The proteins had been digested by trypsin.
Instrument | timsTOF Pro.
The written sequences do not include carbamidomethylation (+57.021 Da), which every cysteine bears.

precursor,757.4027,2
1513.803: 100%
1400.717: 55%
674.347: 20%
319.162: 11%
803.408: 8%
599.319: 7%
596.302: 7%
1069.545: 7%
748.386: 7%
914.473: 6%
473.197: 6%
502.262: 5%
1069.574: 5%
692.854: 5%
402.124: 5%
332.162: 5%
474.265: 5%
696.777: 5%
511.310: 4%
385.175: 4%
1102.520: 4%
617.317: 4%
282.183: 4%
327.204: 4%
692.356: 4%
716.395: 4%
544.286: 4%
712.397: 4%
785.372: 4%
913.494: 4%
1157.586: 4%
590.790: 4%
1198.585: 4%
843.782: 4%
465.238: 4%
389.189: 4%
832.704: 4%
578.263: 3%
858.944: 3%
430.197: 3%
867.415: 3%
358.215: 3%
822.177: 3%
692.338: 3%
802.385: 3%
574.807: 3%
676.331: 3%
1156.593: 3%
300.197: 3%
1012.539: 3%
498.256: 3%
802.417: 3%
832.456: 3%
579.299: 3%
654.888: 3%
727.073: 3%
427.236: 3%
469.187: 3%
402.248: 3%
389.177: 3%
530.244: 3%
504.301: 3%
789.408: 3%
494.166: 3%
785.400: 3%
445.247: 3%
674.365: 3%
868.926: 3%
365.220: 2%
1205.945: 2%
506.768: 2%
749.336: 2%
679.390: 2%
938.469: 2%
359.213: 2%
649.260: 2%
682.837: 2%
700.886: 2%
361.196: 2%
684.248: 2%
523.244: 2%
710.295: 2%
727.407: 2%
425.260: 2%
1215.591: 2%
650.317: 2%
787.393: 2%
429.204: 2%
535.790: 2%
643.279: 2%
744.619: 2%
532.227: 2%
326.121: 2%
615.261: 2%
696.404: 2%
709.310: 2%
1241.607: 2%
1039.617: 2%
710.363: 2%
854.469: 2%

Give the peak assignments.
319.162 y3+ +DGK; 617.317 y6+ +GLQ; 674.347 y7+ +G; 802.417 y8+ +Q; 1012.539 y10+ +PI; 506.768 y10++; 1069.574 y11+ +G; 1156.593 y12+ +S; 1400.717 y14+ +PF; 358.215 b3+ +IPF; 445.247 b4+ +S; 502.262 b5+ +G; 599.319 b6+ +P; 712.397 b7+ +I; 429.204 y4-H2O+; 430.197 y4-NH3+; 785.372 y8-NH3+; 498.256 y10-NH3++; 692.356 y14-NH3++; 427.236 b4-H2O+; 748.386 p-H2O++; 1513.803 p+; 332.162 internal-PFS; 692.854 y14-NH3++ isotope

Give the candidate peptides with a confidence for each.
1. IPFSGPIQGGLQDGK (confidence 99%)